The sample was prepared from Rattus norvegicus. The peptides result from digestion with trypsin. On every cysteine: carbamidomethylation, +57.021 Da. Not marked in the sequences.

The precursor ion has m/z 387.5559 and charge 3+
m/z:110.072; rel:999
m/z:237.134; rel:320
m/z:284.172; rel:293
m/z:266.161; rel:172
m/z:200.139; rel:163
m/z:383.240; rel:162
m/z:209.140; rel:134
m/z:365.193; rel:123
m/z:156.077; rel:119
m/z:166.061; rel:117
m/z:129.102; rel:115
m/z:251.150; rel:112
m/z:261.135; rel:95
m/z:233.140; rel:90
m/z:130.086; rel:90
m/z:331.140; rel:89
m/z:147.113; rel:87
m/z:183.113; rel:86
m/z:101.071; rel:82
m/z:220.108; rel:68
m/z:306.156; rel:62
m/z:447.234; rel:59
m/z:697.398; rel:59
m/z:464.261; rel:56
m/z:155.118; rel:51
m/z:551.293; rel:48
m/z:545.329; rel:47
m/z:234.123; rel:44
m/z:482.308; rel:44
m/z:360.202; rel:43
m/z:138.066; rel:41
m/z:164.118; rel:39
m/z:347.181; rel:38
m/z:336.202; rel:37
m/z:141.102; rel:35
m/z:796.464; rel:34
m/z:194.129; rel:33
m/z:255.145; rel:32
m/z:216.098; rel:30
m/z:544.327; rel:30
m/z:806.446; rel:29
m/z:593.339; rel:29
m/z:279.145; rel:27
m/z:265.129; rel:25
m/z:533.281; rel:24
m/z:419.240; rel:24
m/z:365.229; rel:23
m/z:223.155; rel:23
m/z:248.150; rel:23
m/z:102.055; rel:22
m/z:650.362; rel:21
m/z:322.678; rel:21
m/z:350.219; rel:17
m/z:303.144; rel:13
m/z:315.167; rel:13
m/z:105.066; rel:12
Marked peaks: y1 at 147.11; y2 at 284.17; y3 at 383.24; y4 at 482.31; y6 at 697.40; y7 at 796.46; b3 at 365.19; b4 at 464.26; b5 at 551.29; y1-H2O at 129.10; y1-NH3 at 130.09; y2-H2O at 266.16; y3-H2O at 365.23; y5-NH3 at 593.34; b3-H2O at 347.18; b4-NH3 at 447.23; b5-H2O at 533.28; a2 at 200.14; int(HV-CO) at 209.14; int(SQ) at 216.10; int(LH-CO) at 223.16; int(HV) at 237.13; int(LH) at 251.15; int(VSQ) at 315.17; int(VVH) at 336.20; int(LHV) at 350.22; imm. Q at 101.07; imm. H at 110.07
Best candidate: NLHVSQVVHK
Probability: 0.99
Modifications: none
Precursor mass error: -0.3 ppm
Matched intensity: 72%
Precursor neutral mass: 1159.646 Da
Order taken from the database: N1-H3